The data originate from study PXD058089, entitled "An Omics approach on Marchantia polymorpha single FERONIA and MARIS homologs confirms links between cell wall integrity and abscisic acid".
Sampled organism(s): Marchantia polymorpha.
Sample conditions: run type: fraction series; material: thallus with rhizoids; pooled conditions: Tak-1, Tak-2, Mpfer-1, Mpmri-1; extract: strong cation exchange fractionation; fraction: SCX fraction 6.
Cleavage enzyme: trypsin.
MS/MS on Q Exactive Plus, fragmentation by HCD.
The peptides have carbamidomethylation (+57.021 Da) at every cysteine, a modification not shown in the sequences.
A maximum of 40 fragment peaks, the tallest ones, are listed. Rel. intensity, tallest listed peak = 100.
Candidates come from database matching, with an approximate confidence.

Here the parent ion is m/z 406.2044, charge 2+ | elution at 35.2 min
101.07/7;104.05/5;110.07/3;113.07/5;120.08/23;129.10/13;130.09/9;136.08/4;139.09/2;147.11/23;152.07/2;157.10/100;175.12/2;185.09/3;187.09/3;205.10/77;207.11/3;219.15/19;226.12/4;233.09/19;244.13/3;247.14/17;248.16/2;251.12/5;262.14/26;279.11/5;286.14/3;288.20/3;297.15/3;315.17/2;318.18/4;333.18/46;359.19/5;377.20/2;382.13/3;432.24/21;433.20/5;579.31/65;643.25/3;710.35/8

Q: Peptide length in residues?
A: A total of 7 residues.

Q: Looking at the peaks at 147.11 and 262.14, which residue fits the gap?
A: Observed difference: 115.03. Matching residue: aspartate (D). Residue mass: 115.03.

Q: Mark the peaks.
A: a2 (205.10), y5 (579.31), y3 (333.18), y2 (262.14), y1 (147.11), imm. F (120.08), y4 (432.24), b2 (233.09), internal FV-CO (219.15), internal FV (247.14), y1-H2O (129.10), y1-NH3 (130.09), y6 (710.35), imm. M (104.05), internal MF-CO (251.12), internal MF (279.11), internal FVA (318.18), y2-H2O (244.13), internal VAD (286.14), y3-H2O (315.17)

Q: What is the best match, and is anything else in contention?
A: TMFVADK
Chance of being right: 0.99

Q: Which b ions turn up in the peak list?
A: b2.

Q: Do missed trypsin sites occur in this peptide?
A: Zero missed sites.